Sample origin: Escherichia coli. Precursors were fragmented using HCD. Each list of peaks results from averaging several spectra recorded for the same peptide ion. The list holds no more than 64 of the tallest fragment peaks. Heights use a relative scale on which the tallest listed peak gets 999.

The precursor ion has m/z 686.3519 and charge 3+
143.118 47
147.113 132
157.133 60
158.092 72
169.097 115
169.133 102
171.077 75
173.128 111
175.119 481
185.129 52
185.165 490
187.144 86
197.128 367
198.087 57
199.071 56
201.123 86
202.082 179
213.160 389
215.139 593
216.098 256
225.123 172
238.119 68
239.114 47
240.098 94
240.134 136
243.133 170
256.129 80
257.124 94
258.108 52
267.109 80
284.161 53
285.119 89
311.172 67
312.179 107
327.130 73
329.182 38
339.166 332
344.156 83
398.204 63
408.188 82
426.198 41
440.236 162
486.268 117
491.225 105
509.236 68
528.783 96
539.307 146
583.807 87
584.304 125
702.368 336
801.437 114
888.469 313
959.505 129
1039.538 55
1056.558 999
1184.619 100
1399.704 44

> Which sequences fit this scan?
ELNSTLSQQPASVYVQHR (99%)

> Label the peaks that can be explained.
158.09 y(1)-NH3, 169.10 internal PA, 173.13 internal LS-CO, 175.12 y(1), 198.09 internal SQ-H2O, 201.12 internal LS, 202.08 internal NS, 215.14 a(2), 216.10 internal SQ, 225.12 b(2)-H2O, 238.12 internal PAS-H2O, 243.13 b(2), 256.13 internal PAS, 257.12 internal QQ, 312.18 y(2), 329.18 a(3), 339.17 b(3)-H2O, 344.16 internal SQQ, 426.20 b(4)-H2O, 440.24 y(3), 528.78 y(9)++, 539.31 y(4), 583.81 y(10)-H2O++, 584.30 y(10)-NH3++, 702.37 y(5), 801.44 y(6), 888.47 y(7), 959.51 y(8), 1039.54 y(9)-NH3, 1056.56 y(9), 1184.62 y(10), 1399.70 y(12)